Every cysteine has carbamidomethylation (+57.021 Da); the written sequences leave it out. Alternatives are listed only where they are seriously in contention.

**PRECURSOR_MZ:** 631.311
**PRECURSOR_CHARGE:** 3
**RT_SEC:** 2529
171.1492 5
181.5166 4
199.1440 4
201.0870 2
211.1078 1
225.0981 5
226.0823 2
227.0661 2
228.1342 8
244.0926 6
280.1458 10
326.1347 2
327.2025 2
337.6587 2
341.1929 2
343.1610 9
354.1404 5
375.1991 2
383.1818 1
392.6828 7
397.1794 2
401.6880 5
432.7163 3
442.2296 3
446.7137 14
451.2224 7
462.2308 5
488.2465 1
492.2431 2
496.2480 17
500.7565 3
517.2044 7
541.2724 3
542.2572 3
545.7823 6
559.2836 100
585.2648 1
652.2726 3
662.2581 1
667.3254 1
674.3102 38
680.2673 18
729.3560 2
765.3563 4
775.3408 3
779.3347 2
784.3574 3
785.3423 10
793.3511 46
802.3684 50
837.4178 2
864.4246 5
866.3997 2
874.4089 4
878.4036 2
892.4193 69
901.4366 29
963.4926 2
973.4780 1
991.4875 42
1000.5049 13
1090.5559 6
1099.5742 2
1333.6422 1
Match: SHEYYLVVVQDPSREA, probability 99%
Elemental formula: C84H126N22O28
Taxon: Chlamydomonas reinhardtii
Neutral mass: 1890.911 Da
Residues whose order the peaks leave open: S1-H2, E15-A16
Assigned peaks: 375.1991 -> y3, 462.2308 -> y4, 559.2836 -> y5, 280.1458 -> y5²⁺, 674.3102 -> y6, 337.6587 -> y6²⁺, 802.3684 -> y7, 401.6880 -> y7²⁺, 901.4366 -> y8, 451.2224 -> y8²⁺, 1000.5049 -> y9, 500.7565 -> y9²⁺, 1099.5742 -> y10, 225.0981 -> b2, 354.1404 -> b3, 517.2044 -> b4, 680.2673 -> b5, 793.3511 -> b6, 397.1794 -> b6²⁺, 892.4193 -> b7, 446.7137 -> b7²⁺, 991.4875 -> b8, 496.2480 -> b8²⁺, 1090.5559 -> b9, 545.7823 -> b9²⁺, 1333.6422 -> b11, 667.3254 -> b11²⁺, 837.4178 -> b14²⁺, 201.0870 -> y2-H2O, 541.2724 -> y5-H2O, 542.2572 -> y5-NH3, 784.3574 -> y7-H2O, 785.3423 -> y7-NH3, 392.6828 -> y7-H2O²⁺, 492.2431 -> y9-NH3²⁺, 662.2581 -> b5-H2O, 775.3408 -> b6-H2O, 874.4089 -> b7-H2O, 973.4780 -> b8-H2O, 652.2726 -> a5, 765.3563 -> a6, 864.4246 -> a7, 963.4926 -> a8, 171.1492 -> int VV-CO, 199.1440 -> int VV, 228.1342 -> int VQ, 244.0926 -> int QD, 327.2025 -> int VVQ, 341.1929 -> int PSR, 343.1610 -> int VQD, 442.2296 -> int VVQD

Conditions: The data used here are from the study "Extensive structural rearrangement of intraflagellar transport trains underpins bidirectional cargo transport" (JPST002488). Origin (species): Chlamydomonas reinhardtii. The sample: strain: CC-4422 (dhc1b-3, mt+); genotype: dhc1b-3 temperature-sensitive dynein-2 heavy chain mutant; material: cilia; treatment: 34 °C for 10 hours, in situ DSSO cross-linking; medium: Tris-acetate-phosphate (TAP); extract: DSSO cross-linked peptides, size exclusion chromatography fraction; fraction: SEC C4. The proteins underwent trypsin digestion. MS instrument: Orbitrap Eclipse.